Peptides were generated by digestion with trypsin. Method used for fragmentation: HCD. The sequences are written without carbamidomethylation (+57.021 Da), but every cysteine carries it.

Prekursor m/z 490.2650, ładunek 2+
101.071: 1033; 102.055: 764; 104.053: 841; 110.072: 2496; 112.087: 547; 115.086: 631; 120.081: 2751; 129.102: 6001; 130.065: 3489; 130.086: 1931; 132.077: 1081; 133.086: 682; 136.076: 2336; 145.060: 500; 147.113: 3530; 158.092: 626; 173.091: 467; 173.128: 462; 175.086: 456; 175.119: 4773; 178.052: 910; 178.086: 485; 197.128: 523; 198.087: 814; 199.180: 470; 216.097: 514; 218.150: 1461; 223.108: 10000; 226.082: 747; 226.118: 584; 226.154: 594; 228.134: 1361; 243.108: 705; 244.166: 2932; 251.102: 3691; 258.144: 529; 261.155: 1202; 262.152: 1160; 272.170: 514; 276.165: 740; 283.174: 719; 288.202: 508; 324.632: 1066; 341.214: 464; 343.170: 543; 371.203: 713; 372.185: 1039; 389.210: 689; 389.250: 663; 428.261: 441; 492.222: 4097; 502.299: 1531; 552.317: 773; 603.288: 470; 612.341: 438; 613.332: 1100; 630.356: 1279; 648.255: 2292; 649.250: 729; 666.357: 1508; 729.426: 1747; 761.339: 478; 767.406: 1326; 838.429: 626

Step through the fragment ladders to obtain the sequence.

The precursor's neutral mass is 978.515 Da, given m/z 490.2650 and charge 2+.

y ladder from the C-terminus, baseline water + proton = 19.018:
y1 147.113: +128.095 = K
y2 261.155: +114.042 = N
y3 389.210: +128.055 = Q
y4 502.299: +113.089 = L/I
y5 630.356: +128.057 = Q
y6 729.426: +99.070 = V
MH+ minus the last y ion: 250.10 = a gap that fits S + Y (order open)

Partial sequence: [gap 250.10]VQLQNK. Each L may be isoleucine.

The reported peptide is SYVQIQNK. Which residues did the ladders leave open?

- SY: calculated 250.095, observed 250.10
Total: 978.513 Da calculated, 978.515 Da from the precursor.

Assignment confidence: 0.99
Annotated peaks: 101.071 immonium Q | 129.102 y1-H2O | 130.086 y1-NH3 | 136.076 immonium Y | 147.113 y1 | 223.108 a2 | 251.102 b2 | 261.155 y2 | 371.203 y3-H2O | 372.185 y3-NH3 | 389.210 y3 | 502.299 y4 | 613.332 y5-NH3 | 630.356 y5 | 729.426 y6